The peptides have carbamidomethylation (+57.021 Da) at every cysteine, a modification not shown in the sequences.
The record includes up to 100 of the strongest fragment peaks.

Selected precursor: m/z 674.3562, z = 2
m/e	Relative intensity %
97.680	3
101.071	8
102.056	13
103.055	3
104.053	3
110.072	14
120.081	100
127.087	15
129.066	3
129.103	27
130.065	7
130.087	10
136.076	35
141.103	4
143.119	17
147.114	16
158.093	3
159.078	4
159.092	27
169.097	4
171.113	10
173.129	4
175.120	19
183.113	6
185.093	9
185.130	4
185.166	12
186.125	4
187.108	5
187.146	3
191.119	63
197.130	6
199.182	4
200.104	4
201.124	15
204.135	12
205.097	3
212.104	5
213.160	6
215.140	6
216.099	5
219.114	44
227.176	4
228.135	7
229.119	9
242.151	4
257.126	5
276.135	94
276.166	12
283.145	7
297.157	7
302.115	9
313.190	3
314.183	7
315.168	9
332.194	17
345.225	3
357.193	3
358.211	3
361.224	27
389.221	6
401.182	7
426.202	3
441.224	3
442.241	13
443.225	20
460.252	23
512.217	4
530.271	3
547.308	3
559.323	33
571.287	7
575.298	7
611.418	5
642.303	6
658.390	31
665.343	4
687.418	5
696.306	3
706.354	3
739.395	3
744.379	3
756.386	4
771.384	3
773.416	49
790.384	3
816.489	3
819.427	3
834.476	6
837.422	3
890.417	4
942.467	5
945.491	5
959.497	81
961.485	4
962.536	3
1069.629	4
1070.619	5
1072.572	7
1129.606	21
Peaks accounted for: 147.114 = y1 +K; 204.135 = y2 +G; 332.194 = y3 +Q; 460.252 = y4 +Q; 559.323 = y5 +V; 658.390 = y6 +V; 773.416 = y7 +D; 959.497 = y8 +W; 1072.572 = y9 +L; 1129.606 = y10 +G; 219.114 = b2 +AF; 276.135 = b3 +G; 389.221 = b4 +L; 575.298 = b5 +W; 129.103 = y1-H2O; 130.087 = y1-NH3; 186.125 = y2-H2O; 187.108 = y2-NH3; 314.183 = y3-H2O; 315.168 = y3-NH3; 442.241 = y4-H2O; 443.225 = y4-NH3; 756.386 = y7-NH3; 942.467 = y8-NH3; 771.384 = b7-H2O; 191.119 = a2; 361.224 = a4; 547.308 = a5; 143.119 = int. GL-CO; 171.113 = int. GL; 205.097 = int. FG; 228.135 = int. VQ; 257.126 = int. QQ; 302.115 = int. WD; 357.193 = int. GLW; 401.182 = int. WDV; 101.071 = immonium Q; 120.081 = immonium F; 159.092 = immonium W
Likeliest peptide: AFGLWDVVQQGK
ID confidence: 0.99
Could also be: none
Modified residues: none
Formula: C63H94N16O17
Calculated mass: 1346.6983 Da
Precursor error: -0.3 ppm
Neutral mass: 1346.698 Da
Residues whose order the peaks leave open: A1-F2

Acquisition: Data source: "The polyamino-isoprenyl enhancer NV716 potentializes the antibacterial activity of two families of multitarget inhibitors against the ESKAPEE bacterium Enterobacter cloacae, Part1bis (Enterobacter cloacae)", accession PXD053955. Derived from Enterobacter cloacae. Experimental condition: strain: ATCC 23355; material: cell lysate; extract: streptavidin enrichment of click-labelled proteins. Protein digestion was performed with trypsin. Instrument | Q Exactive Plus. Peaks come from MaxQuant's processed lists, in which most multiply charged fragments are given as 1+.